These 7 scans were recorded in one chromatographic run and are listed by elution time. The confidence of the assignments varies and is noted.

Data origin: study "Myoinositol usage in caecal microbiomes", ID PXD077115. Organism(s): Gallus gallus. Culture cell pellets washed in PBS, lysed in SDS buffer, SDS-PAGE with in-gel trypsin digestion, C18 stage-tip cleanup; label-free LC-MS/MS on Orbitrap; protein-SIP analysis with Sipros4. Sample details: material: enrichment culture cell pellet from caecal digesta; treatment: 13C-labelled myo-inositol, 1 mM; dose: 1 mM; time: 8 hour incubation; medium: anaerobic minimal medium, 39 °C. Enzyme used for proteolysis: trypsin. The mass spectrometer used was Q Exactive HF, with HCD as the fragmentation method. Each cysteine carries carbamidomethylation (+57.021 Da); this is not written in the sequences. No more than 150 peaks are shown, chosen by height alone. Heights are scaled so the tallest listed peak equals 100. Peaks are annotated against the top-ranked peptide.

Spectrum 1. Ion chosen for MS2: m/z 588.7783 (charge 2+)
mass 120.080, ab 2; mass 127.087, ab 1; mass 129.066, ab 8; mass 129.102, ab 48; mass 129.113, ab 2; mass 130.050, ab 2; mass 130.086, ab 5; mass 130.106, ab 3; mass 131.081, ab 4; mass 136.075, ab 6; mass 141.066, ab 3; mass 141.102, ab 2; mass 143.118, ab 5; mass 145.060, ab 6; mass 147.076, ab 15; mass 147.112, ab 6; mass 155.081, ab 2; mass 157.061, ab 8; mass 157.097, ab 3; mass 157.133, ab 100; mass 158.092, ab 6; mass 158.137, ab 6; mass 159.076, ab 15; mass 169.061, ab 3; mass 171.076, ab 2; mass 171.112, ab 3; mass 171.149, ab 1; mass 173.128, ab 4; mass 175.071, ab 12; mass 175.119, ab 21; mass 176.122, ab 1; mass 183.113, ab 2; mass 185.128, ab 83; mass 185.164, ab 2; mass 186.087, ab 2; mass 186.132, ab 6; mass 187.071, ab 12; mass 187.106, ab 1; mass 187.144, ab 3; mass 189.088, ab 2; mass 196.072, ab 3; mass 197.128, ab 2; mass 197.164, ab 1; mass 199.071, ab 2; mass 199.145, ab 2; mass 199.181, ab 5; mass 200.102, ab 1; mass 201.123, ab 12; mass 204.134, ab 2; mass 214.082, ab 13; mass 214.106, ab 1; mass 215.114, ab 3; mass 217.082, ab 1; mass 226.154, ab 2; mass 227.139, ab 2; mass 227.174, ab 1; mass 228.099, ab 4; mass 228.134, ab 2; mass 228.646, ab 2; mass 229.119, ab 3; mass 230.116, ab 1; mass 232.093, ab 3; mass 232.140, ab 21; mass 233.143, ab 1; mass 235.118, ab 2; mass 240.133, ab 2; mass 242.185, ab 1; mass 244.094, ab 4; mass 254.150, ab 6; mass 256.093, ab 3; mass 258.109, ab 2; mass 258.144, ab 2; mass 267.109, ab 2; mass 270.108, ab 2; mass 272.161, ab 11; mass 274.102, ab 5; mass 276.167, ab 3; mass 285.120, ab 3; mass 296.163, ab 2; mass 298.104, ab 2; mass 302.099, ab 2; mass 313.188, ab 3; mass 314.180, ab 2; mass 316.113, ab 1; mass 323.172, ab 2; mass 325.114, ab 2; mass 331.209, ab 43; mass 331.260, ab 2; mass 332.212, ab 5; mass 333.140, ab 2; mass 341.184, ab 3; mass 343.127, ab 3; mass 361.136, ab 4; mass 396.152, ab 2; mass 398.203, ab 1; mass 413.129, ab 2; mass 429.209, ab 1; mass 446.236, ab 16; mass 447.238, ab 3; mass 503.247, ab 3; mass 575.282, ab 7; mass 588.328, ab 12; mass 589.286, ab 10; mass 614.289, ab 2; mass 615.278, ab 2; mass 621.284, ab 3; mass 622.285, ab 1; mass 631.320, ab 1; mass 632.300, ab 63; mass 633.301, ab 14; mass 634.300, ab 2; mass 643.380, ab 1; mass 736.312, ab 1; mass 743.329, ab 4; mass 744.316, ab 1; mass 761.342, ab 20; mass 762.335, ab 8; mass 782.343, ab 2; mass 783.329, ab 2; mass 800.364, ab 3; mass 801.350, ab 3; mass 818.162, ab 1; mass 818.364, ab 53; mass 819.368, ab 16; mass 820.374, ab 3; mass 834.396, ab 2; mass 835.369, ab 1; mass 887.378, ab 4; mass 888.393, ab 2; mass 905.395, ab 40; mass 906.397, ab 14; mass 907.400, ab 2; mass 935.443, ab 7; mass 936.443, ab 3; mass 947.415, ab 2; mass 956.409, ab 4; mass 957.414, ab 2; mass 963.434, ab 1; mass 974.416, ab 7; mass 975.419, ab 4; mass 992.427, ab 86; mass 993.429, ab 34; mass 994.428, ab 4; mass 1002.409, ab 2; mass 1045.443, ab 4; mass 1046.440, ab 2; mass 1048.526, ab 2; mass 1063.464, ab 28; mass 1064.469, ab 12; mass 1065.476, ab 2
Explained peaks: -
Top hit: not identified

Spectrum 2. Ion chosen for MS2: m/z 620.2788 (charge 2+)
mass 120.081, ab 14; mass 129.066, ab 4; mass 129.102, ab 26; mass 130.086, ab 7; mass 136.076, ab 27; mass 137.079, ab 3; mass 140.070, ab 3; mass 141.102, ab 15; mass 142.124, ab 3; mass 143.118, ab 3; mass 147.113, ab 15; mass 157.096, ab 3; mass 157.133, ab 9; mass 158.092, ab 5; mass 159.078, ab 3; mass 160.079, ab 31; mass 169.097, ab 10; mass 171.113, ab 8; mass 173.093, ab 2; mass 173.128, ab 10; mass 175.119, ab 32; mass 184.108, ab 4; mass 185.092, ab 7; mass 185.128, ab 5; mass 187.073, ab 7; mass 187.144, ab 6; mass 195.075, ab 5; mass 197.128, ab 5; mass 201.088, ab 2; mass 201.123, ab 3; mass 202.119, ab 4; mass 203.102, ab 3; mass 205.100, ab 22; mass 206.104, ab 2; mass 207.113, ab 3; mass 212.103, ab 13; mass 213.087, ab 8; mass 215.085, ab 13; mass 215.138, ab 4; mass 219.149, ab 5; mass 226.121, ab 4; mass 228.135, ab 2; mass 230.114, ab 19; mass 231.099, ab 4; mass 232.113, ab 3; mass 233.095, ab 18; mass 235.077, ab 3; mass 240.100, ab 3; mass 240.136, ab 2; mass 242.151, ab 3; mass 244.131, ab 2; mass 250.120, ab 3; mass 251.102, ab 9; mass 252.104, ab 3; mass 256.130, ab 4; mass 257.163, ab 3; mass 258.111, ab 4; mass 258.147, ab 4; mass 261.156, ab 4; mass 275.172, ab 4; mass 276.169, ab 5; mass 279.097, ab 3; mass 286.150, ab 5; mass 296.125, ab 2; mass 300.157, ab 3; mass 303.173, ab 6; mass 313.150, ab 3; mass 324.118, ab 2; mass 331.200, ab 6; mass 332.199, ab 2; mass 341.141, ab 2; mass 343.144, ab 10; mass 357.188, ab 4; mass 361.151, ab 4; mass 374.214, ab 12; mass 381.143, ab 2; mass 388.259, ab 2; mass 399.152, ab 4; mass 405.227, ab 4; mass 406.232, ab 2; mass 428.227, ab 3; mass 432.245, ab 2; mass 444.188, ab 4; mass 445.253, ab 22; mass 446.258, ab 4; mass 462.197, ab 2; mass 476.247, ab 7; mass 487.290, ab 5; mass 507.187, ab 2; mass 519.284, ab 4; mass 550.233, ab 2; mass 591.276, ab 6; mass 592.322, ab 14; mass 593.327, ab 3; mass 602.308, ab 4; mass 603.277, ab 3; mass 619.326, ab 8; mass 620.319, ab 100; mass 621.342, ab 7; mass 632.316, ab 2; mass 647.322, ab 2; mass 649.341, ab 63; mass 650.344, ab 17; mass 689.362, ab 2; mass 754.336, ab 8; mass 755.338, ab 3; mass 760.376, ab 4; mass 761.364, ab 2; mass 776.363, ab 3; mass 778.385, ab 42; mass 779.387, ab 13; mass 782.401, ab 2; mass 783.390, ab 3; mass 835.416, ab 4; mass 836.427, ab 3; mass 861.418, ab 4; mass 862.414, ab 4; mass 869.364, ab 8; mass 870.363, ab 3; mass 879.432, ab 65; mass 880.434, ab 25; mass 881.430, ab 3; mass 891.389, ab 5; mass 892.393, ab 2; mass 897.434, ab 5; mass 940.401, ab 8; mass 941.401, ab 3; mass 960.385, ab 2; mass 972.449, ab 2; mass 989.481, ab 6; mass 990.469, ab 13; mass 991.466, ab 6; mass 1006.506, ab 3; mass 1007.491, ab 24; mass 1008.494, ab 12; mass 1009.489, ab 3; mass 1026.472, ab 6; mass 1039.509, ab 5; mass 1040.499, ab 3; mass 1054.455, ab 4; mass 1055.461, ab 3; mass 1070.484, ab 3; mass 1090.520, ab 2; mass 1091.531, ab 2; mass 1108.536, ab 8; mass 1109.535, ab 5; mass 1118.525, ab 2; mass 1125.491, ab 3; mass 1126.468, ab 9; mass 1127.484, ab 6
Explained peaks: -
Top hit: no peptide assigned
Several fragments fit a peptide of similar m/z: MTQTEGFAAQR, 2+, precursor 620.29. Ions: y1+ 175.119, b2+ 233.095, b3+ 361.151, y3+ 374.214, y4+ 445.253, y5+ 592.322, y6+ 649.341, y7+ 778.385, y8+ 879.432, y9+ 1007.491, y10+ 1108.536

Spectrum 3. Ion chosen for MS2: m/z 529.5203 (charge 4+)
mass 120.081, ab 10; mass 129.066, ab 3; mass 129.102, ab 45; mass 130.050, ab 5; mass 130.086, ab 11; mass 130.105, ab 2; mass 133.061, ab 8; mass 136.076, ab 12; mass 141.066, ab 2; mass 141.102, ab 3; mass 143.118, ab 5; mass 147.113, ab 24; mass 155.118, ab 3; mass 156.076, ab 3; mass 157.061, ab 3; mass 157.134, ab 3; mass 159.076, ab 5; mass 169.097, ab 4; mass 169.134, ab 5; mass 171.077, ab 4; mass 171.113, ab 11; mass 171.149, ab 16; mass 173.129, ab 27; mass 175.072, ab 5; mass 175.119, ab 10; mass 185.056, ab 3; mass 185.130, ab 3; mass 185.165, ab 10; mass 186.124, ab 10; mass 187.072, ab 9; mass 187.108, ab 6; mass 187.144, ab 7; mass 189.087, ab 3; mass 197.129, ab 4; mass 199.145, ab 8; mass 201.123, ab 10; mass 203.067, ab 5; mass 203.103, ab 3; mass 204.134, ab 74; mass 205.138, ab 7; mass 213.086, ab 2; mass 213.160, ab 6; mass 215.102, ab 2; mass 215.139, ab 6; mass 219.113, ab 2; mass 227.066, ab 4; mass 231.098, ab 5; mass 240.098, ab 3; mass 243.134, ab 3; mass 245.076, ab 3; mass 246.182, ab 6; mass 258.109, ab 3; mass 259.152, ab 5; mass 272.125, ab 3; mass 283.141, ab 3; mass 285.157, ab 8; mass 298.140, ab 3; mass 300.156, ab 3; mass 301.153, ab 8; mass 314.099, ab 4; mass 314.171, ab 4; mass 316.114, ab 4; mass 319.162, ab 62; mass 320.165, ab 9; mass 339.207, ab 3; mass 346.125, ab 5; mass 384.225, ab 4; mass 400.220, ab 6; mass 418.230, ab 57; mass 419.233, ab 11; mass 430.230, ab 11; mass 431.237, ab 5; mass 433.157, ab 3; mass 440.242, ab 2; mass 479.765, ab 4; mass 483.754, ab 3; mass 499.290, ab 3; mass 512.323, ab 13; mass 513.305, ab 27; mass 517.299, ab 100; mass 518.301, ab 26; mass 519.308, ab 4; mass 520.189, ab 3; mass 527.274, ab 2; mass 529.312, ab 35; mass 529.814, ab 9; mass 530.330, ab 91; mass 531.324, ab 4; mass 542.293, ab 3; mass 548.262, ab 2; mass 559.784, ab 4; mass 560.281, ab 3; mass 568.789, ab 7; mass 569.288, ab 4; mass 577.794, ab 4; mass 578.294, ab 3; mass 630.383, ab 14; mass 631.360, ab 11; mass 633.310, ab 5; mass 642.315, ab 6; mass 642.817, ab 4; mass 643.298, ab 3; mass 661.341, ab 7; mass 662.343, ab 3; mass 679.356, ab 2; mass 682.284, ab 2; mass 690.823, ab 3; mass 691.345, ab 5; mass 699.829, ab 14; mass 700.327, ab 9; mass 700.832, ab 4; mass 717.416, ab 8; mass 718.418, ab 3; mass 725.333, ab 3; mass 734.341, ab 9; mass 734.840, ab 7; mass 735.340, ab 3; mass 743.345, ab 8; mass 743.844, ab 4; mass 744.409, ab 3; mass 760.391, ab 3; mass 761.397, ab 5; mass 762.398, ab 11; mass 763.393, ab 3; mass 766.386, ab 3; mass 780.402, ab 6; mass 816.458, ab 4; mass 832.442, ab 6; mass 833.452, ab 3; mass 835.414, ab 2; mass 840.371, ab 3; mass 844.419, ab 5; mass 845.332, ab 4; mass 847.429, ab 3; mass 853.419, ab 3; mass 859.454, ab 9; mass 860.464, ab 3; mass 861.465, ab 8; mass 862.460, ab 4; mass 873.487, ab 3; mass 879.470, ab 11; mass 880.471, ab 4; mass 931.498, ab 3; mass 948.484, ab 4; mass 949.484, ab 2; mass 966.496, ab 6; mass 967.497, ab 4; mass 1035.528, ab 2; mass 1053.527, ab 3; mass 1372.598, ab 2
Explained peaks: -
Top hit: none found

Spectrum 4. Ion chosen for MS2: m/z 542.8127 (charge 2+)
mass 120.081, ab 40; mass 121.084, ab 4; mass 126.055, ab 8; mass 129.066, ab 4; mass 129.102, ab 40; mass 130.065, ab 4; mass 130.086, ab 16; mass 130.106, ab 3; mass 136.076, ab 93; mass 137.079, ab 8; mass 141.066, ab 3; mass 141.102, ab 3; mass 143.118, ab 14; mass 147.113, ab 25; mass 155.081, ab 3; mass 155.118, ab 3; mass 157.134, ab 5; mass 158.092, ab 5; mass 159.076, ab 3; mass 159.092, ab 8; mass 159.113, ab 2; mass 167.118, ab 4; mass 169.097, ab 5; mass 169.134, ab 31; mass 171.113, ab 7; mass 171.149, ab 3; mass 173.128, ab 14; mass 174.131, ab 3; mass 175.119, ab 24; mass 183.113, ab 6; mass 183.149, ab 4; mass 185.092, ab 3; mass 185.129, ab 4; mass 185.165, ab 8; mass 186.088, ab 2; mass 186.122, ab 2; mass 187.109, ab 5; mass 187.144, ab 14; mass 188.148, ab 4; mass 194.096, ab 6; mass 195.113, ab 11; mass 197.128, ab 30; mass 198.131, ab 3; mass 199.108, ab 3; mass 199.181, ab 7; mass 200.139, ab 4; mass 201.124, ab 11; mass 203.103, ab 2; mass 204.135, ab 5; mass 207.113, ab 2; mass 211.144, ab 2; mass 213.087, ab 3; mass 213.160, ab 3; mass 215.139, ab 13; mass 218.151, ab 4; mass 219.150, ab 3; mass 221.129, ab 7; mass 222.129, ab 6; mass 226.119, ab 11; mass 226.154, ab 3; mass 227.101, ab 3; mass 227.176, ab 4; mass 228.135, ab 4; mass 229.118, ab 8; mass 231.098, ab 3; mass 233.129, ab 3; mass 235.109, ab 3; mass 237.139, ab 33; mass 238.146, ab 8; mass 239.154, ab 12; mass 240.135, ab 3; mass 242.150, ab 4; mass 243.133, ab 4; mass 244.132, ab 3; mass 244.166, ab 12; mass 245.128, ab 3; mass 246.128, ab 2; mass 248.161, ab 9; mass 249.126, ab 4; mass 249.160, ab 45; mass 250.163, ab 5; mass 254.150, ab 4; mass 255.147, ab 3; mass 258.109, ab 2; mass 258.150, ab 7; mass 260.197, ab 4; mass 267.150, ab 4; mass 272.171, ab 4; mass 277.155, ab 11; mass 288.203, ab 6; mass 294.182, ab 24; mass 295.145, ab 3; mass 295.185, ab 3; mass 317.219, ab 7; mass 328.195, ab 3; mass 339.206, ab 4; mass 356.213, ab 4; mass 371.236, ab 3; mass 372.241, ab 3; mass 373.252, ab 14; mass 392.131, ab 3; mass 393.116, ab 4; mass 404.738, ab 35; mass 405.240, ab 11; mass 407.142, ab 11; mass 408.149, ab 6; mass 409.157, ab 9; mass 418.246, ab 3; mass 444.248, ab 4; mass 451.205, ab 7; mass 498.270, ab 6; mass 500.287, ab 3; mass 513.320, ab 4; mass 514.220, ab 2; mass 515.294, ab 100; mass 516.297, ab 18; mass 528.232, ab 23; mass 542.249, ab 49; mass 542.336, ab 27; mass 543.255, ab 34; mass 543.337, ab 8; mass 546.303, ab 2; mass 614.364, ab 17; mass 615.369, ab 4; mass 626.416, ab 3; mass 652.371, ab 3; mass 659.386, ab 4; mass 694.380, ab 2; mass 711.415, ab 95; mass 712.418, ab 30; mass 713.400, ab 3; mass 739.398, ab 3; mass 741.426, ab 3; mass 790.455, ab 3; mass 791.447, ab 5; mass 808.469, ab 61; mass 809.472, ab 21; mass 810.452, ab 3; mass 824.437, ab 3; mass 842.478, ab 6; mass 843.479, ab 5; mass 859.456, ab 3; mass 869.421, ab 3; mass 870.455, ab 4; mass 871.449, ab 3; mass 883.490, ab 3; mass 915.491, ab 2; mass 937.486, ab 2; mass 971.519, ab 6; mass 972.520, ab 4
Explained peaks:
175.119: y1+
418.246: y4+
515.294: y5+
258.150: y5++
614.364: y6+
711.415: y7+
356.213: y7++
808.469: y8+
404.738: y8++
971.519: y9+
277.155: b2+
158.092: y1-NH3+
245.128: y2-NH3+
498.270: y5-NH3+
694.380: y7-NH3+
790.455: y8-H2O+
791.447: y8-NH3+
249.160: a2+
155.081: int PG
159.113: int VS-CO
167.118: int PP-CO
169.097: int VS-H2O
169.134: int PV-CO
187.109: int VS
195.113: int PP
197.128: int PV
226.119: int GVS-H2O
244.132: int GVS
254.150: int VPG
294.182: int PPV
136.076: Y immonium
137.079: Y immonium M+1
198.131: int PV M+1
250.163: a2+ M+1
295.185: int PPV M+1
405.240: y8++ M+1
516.297: y5+ M+1
615.369: y6+ M+1
712.418: y7+ M+1
809.472: y8+ M+1
972.520: y9+ M+1
Top hit: LYPPVPGVSR
Confidence: high
Could also be: none close
Share of listed intensity explained: 50%

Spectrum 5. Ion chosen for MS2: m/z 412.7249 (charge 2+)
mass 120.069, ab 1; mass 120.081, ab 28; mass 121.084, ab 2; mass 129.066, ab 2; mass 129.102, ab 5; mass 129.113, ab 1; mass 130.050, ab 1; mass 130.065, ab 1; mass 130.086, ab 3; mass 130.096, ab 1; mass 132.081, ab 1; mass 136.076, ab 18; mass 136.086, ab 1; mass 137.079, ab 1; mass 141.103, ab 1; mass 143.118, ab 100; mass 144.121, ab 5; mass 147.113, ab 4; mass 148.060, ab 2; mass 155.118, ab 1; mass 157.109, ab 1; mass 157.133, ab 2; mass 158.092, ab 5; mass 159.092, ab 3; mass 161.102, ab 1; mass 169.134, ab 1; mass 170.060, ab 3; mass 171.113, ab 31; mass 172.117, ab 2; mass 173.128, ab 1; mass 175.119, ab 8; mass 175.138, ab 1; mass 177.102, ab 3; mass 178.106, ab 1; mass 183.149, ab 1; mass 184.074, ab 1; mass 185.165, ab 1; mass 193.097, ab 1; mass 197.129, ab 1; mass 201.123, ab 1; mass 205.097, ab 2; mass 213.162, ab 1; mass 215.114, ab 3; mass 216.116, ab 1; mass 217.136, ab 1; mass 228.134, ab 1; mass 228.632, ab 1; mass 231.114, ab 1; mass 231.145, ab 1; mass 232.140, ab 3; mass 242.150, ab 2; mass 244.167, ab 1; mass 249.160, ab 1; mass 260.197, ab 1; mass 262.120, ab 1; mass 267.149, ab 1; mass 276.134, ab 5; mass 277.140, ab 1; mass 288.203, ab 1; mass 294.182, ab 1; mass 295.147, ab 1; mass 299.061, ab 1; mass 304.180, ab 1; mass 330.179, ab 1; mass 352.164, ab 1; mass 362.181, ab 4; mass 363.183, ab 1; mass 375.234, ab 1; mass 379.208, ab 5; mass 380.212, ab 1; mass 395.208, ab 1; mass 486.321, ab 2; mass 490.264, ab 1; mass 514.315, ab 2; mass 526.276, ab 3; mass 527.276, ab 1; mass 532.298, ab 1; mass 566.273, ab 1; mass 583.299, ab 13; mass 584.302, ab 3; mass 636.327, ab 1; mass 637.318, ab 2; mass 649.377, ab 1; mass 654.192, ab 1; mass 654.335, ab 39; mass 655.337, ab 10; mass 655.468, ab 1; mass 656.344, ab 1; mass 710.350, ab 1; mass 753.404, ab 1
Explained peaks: -
Top hit: not identified

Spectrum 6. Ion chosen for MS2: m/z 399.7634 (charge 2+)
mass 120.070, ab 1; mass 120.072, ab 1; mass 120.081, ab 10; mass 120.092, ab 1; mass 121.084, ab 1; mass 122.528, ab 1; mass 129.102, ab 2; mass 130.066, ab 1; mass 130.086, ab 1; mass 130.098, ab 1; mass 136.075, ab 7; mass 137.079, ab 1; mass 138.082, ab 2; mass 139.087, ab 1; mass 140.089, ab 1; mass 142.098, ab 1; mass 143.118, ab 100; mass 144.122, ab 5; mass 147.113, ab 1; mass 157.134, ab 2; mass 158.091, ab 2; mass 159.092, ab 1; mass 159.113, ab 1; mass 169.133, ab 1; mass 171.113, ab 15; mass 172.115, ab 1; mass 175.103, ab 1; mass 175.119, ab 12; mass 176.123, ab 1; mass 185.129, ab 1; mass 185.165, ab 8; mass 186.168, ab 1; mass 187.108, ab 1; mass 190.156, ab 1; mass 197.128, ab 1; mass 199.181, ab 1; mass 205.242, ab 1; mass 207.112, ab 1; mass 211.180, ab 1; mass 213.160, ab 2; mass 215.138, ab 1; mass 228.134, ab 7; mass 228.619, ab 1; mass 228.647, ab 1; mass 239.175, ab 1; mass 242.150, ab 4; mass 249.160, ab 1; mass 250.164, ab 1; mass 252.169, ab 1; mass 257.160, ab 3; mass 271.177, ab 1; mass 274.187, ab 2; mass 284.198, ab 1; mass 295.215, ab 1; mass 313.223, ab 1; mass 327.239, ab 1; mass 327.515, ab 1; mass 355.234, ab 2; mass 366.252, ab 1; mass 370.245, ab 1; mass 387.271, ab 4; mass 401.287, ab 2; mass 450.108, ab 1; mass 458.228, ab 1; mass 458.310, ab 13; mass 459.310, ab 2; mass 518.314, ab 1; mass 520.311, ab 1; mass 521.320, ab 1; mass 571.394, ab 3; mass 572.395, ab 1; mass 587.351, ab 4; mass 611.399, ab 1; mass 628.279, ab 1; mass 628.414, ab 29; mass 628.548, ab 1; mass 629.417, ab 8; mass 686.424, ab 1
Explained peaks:
175.119: y1+
274.187: y2+
387.271: y3+
458.310: y4+
571.394: y5+
628.414: y6+
171.113: b2+
228.134: b3+
158.091: y1-NH3+
257.160: y2-NH3+
370.245: y3-NH3+
143.118: a2+
157.134: int LA-CO
185.129: int LA
185.165: int IV-CO
213.160: int IV
242.150: int GLA
284.198: int IGL
355.234: int IGLA
144.122: a2+ M+1
172.115: b2+ M+1
176.123: y1+ M+1
186.168: int IV-CO M+1
459.310: y4+ M+1
572.395: y5+ M+1
629.417: y6+ M+1
Top hit: GIGLAIVR
Confidence: high
Could also be: none close
Share of listed intensity explained: 80%

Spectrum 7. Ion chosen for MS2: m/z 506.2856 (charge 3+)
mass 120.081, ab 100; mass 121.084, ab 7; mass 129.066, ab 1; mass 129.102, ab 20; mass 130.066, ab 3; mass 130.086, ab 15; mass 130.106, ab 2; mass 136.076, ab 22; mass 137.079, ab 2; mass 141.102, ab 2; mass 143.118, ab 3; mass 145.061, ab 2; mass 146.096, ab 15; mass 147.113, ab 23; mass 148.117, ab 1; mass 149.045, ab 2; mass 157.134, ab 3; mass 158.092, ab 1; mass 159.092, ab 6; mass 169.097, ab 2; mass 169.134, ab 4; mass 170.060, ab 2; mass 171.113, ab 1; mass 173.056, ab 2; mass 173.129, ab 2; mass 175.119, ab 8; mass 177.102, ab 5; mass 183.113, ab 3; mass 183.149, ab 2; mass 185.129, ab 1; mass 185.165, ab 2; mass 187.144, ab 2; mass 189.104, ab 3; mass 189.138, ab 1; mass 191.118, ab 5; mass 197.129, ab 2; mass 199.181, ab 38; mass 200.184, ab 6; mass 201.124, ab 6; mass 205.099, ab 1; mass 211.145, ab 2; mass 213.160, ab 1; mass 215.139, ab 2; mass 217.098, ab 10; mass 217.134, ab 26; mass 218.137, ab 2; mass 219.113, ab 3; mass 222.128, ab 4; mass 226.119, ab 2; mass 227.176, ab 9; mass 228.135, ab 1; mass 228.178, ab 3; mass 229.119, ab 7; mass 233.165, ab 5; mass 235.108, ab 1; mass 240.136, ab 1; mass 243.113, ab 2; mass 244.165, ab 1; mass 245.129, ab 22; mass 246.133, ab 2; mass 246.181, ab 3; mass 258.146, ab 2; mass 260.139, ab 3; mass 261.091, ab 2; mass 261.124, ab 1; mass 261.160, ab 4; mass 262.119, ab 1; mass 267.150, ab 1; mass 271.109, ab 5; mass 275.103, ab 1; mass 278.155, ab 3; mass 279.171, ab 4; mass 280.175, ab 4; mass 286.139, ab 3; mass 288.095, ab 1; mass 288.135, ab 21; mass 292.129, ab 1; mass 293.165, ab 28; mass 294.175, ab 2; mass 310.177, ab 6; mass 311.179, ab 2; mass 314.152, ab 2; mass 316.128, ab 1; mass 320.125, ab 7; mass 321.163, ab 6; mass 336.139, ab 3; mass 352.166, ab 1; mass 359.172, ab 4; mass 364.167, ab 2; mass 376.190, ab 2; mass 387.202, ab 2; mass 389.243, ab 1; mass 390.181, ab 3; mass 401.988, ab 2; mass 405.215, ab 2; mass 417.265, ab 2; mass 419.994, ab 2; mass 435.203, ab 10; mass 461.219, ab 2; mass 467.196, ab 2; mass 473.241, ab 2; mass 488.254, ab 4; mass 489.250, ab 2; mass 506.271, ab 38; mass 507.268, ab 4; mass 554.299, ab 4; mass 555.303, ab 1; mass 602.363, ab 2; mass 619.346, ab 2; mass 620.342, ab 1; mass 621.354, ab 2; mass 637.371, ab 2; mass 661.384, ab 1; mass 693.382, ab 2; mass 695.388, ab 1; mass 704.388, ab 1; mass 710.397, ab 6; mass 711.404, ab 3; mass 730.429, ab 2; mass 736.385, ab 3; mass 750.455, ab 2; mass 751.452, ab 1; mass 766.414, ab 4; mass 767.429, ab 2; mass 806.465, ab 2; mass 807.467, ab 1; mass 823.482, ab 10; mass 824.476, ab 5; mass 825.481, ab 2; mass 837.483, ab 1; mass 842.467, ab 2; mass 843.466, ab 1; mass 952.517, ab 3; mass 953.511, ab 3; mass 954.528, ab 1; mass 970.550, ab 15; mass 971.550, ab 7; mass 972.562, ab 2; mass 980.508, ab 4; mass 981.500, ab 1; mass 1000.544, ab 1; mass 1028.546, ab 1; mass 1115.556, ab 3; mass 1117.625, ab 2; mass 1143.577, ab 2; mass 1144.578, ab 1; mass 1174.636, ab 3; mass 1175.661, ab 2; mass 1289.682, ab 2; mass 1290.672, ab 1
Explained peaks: -
Top hit: unidentified